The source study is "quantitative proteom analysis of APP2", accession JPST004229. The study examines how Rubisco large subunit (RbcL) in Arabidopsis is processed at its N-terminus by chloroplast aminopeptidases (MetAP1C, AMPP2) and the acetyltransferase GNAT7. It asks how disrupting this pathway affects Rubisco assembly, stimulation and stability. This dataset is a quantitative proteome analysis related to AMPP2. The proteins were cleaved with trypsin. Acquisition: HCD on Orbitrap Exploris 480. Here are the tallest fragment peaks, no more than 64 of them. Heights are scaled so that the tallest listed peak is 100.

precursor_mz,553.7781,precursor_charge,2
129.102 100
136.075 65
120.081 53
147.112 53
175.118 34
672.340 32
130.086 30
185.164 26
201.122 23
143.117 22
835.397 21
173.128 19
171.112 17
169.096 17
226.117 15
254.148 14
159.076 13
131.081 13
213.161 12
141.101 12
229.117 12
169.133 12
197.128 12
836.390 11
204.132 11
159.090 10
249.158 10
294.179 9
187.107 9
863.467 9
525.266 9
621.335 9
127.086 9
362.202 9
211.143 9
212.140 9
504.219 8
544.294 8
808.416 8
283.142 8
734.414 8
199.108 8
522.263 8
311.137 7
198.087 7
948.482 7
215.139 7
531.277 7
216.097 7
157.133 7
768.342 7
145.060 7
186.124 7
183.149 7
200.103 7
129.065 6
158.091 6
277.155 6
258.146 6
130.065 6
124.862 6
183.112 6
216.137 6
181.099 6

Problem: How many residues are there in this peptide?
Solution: The peptide is 9 residues long.

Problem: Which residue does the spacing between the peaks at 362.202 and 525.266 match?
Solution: Peak-to-peak difference 163.064; matches tyrosine (Y), residue mass 163.063.

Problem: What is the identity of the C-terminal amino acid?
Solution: Residue: lysine (K).

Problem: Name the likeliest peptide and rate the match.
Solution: {"ASLYFYNTK": "secure"}

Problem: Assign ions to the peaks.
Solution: 147.112: y1, 362.202: y3, 525.266: y4, 672.340: y5, 835.397: y6, 948.482: y7, 159.076: b2, 129.102: y1-18, 130.086: y1-17, 254.148: b3-18, 131.081: a2, 120.081: immonium F, 136.075: immonium Y

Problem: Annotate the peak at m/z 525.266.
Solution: m/z 525.266 = y4; the last 4 residues (YNTK), charge 1+.